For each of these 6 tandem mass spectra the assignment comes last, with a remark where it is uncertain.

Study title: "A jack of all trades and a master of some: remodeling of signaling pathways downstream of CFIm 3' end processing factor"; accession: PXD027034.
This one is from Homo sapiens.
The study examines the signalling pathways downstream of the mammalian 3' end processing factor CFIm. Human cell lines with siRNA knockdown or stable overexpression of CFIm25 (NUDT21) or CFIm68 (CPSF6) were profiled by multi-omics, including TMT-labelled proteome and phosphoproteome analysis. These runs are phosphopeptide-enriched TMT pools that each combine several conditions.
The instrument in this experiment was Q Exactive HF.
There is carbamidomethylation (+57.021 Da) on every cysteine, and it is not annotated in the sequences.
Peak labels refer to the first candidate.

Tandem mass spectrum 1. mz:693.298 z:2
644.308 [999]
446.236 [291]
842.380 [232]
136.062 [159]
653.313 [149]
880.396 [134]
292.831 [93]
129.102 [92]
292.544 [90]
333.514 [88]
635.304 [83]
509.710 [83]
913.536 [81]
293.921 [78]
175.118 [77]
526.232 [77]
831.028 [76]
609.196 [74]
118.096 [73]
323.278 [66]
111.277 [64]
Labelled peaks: no ion series assigned
Candidate sequences: no confident match

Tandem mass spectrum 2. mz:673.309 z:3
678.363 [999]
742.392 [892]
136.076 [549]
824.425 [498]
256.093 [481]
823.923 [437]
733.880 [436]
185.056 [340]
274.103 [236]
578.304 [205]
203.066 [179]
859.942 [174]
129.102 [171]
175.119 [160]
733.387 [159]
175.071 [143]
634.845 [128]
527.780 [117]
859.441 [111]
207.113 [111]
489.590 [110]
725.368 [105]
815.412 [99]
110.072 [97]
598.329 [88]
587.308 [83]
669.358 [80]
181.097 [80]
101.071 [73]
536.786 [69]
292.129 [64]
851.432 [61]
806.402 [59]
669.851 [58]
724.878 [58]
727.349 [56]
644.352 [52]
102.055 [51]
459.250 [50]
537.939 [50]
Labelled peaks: y1 = 175.12; y12++ = 727.35; b2 = 203.07; b3 = 274.10; y6-H3PO4 = 598.33; y8-H3PO4++ = 459.25; y9-H3PO4++ = 527.78; y10-H3PO4++ = 578.30; y11-H3PO4++ = 634.85; y12-H3PO4++ = 678.36; y13-H3PO4++ = 742.39; y14-H3PO4++ = 823.92; y15-H3PO4++ = 859.44; b2-H2O = 185.06; b3-H2O = 256.09; a2 = 175.07; int. YQ = 292.13; imm. Q = 101.07; imm. H = 110.07; imm. Y = 136.08; y14-H3PO4++ isotope = 824.43; y15-H3PO4++ isotope = 859.94
Candidate sequences:
* DSAYQSITHYRPVS[Phospho]ASR (uncertain, 55%)
* DSAYQSITHYRPVSAS[Phospho]R (outside chance, 35%)
* DSAYQSIT[Phospho]HYRPVSASR (outside chance, 10%)

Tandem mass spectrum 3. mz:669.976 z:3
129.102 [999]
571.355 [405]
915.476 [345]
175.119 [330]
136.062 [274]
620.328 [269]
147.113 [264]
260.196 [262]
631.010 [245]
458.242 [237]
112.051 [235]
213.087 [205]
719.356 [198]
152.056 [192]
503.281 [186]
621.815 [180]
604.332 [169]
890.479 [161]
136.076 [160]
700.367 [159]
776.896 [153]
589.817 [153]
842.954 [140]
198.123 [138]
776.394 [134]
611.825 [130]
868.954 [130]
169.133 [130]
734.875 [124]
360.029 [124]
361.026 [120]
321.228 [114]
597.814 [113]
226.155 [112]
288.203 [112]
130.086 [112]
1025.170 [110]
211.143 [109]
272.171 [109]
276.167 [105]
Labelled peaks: no ion series assigned
Candidate sequences: no peptide assigned

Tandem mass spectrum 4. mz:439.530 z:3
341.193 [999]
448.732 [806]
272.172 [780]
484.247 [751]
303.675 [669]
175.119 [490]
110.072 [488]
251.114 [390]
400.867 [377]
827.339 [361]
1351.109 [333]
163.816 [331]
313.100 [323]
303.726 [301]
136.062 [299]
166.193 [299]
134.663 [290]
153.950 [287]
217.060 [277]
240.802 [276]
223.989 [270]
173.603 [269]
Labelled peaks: no ion series assigned
Candidate sequences: no reliable match

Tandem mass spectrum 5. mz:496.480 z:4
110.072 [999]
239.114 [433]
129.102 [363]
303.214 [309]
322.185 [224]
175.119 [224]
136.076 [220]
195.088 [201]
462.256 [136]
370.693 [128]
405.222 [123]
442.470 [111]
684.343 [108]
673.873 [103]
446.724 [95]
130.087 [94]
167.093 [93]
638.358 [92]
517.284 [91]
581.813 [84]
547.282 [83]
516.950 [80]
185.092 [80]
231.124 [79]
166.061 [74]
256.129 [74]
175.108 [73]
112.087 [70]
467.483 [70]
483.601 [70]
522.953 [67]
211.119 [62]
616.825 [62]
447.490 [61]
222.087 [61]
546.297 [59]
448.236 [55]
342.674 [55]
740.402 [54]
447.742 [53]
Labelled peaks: no ion series assigned
Candidate sequences: no reliable match

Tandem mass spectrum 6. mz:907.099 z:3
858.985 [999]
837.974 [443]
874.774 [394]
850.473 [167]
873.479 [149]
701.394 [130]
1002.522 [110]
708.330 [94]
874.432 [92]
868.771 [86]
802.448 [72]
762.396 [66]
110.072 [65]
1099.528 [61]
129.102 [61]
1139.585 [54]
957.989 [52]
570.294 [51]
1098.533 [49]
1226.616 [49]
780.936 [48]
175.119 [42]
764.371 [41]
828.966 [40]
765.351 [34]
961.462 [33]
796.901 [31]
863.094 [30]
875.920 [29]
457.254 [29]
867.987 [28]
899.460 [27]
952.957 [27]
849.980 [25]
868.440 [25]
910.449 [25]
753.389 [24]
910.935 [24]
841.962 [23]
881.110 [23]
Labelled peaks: no ion series assigned
Candidate sequences: unassigned